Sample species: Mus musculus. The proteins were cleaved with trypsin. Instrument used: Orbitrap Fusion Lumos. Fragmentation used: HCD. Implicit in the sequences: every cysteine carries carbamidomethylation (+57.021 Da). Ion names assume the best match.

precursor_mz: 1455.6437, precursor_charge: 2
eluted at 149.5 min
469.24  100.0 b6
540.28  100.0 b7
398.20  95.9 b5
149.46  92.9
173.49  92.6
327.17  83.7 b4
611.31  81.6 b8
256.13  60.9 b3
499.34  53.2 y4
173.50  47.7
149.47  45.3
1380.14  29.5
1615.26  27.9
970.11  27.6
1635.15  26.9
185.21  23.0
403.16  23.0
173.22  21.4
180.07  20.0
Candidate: (+42.01)-AAAAAAAAAAGDSDSWDADTFSMEDPVRK
Reliability: high
Mods: acetylation on the N-terminus
Elemental formula: C122H184N34O47S
Error: -1.6 ppm
Explained intensity: 55%
Backbone bonds with an ion: 7 of 28
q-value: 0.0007
Order not shown by the fragments: A1-A3, A9-D25, P26-K29